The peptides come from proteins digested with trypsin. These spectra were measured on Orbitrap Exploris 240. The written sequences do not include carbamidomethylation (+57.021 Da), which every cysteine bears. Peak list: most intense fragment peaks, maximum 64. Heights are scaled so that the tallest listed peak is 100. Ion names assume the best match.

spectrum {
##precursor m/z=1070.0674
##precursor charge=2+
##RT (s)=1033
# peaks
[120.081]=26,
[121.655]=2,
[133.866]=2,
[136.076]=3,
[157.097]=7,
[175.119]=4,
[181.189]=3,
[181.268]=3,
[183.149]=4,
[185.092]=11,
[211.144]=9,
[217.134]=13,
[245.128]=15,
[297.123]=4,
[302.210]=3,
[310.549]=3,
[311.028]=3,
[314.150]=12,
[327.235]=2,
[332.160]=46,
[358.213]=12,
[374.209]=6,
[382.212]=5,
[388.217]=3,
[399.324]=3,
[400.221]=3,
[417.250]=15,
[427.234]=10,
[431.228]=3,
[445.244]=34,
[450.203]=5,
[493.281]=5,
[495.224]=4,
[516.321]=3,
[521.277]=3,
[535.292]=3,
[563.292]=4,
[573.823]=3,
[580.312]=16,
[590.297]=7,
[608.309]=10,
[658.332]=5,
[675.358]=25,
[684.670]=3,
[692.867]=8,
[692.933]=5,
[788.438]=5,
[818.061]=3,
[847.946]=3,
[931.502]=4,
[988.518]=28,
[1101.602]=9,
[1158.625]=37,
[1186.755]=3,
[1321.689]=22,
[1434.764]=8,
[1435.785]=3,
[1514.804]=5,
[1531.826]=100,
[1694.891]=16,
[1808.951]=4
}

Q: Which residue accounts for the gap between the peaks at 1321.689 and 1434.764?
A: Delta = 113.075; match: leucine or isoleucine (L/I) (residue mass 113.084).

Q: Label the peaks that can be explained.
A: 175.119 [y1 +R]; 675.358 [y6]; 788.438 [y7 +L]; 931.502 [y8 +E[+14.0157]]; 988.518 [y9 +G]; 1101.602 [y10 +L]; 1158.625 [y11 +G]; 1321.689 [y12 +Y]; 1434.764 [y13 +L]; 1531.826 [y14 +P]; 1694.891 [y15 +Y]; 847.946 [y15(2+)]; 185.092 [b2 +SP]; 332.160 [b3 +F]; 445.244 [b4 +L]; 608.309 [b5 +Y]; 658.332 [y6-17]; 1514.804 [y14-17]; 314.150 [b3-18]; 427.234 [b4-18]; 590.297 [b5-18]; 157.097 [a2]; 417.250 [a4]; 580.312 [a5]; 183.149 [int PL-28]; 211.144 [int PL]; 217.134 [int PF-28]; 245.128 [int PF]; 358.213 [int PFL]; 374.209 [int LYP]; 431.228 [int PLYG]; 521.277 [int PFLY]; 120.081 [Imm-F]; 136.076 [Imm-Y]

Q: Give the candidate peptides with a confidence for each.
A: {"SPFLYPLYGLGE[+14.0157]LPQGFAR": 0.90}